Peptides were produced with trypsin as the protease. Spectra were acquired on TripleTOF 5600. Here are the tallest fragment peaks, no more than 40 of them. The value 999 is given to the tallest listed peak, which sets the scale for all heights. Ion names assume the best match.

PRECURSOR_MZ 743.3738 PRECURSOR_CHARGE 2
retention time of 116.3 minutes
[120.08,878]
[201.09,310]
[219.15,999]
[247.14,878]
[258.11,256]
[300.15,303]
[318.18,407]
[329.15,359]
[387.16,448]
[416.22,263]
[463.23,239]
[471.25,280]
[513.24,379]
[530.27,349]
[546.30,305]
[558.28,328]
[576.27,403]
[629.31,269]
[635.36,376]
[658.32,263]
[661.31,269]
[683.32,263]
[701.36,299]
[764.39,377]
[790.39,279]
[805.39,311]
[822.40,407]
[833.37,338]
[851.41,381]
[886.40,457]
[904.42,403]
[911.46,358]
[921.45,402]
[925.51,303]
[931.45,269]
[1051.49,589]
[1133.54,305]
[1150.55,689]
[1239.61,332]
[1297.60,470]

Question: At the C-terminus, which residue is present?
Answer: That is alanine (A).

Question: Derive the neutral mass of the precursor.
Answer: The m/z less the proton mass (1.00728), all multiplied by 2, is 1484.733 Da.

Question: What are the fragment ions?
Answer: 635.36 is y6, 764.39 is y7 +E, 911.46 is y8 +F, 1239.61 is y11 +AEQ, 247.14 is b2 +FV, 318.18 is b3 +A, 851.41 is b7, 1150.55 is b10 +GKN, 1297.60 is b11 +F, 576.27 is y10-NH3^2, 833.37 is b7-H2O, 1133.54 is b10-NH3, 219.15 is a2, 201.09 is internal AE, 300.15 is internal VAE, 120.08 is imm. F

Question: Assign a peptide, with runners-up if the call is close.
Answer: FVAEQFEGKNFVA - 0.99

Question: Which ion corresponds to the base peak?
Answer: Assignment for m/z 219.15: a2, i.e. the first 2 residues (FV), charge 1+, minus CO.

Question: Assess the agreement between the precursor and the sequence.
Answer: Taking 743.3723 as the calculated m/z, the error equals +2.1 ppm.